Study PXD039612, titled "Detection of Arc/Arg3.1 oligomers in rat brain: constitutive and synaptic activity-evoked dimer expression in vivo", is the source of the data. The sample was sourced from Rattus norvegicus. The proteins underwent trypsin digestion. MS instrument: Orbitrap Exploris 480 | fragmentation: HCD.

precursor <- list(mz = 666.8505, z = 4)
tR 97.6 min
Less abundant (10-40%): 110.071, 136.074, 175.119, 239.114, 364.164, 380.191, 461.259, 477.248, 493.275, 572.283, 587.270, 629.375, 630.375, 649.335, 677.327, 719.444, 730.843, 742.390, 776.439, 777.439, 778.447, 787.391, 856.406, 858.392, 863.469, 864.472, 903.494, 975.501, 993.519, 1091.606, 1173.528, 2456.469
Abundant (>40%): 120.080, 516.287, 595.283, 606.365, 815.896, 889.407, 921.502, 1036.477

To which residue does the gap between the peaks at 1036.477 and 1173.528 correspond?
Between the peaks lies a gap of 137.051, matching histidine (H), for which the residue mass is 137.059.

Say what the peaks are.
{"y3 +GC(cam)K": 364.164, "y4 +I": 477.248, "y6 +AE": 677.327, "y8 +PD": 889.407, "y9 +F": 1036.477, "y10 +H": 1173.528, "y10 2+": 587.270, "y13 2+ +SSI": 730.843, "y14 2+ +L": 787.391, "y15 2+ +G": 815.896, "b3 +LEH": 380.191, "b4 +L": 493.275, "b5 +L": 606.365, "b6 +L": 719.444, "b8 +SD": 921.502, "b8 2+": 461.259, "b10 +IG": 1091.606, "b8-H2O": 903.494, "Imm-H": 110.071, "Imm-F": 120.080}

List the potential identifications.
1. LEHLLLSDIGLSSIHFPDAEIGC(cam)K	very strong, 99%
Probably mixed in: THNLEPYFESFINNLR/3 at m/z 665.33, with y1 175.119, b2 239.114, y4 516.287, b5 595.283, y5 629.375, y6 776.439, y7 863.469